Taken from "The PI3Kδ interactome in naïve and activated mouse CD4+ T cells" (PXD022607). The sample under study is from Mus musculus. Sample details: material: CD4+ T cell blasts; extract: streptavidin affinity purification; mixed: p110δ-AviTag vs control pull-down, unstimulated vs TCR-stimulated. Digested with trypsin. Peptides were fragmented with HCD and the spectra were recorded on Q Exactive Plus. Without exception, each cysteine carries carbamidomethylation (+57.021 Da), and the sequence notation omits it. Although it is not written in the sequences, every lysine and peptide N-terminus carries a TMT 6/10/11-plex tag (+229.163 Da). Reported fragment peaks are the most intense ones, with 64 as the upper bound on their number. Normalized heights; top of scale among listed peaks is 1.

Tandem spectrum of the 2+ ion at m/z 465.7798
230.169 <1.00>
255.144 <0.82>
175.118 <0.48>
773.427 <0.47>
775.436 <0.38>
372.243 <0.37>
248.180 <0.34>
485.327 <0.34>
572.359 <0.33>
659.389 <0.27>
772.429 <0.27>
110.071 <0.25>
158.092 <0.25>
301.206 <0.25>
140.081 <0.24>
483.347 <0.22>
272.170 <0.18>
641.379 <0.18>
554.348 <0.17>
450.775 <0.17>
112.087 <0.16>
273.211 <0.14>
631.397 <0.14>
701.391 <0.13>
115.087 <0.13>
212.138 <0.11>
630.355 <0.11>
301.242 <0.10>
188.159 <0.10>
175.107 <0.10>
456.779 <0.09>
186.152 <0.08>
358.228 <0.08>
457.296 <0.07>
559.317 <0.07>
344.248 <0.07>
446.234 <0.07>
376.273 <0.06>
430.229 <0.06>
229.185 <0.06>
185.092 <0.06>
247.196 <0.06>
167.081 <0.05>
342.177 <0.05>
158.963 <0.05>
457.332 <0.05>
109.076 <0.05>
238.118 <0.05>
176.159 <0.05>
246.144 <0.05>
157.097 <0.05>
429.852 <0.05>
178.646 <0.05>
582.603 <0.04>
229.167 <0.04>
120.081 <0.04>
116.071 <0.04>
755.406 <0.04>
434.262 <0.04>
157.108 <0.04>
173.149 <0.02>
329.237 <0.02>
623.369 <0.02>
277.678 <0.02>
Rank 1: AALSSPR
Estimated confidence: 99%
Formula: C37[13C]4H72N11[15N]O12 | Calculated mass: 929.5497 Da | Mass error: -5.0 ppm | Backbone bonds with an ion: 6 of 6 | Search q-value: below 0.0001 | Source protein: Integrator complex subunit 3 (Ints3, Q7TPD0) | Taxon: Mus musculus | Measured neutral mass: 929.545 Da
Peak labels:
mz,ion
175.118,y1
272.170,y2
446.234,y4
559.317,y5
630.355,y6
301.206,b1
372.243,b2
485.327,b3
572.359,b4
659.389,b5
157.108,y1-H2O
158.092,y1-NH3
255.144,y2-NH3
342.177,y3-NH3
554.348,b4-H2O
641.379,b5-H2O
273.211,a1
344.248,a2
457.332,a3
631.397,a5
456.779,p-H2O 2+
157.097,SP-CO internal
167.081,SP-H2O internal
185.092,SP internal
112.087,imm(R-NH3)
230.169,tag ion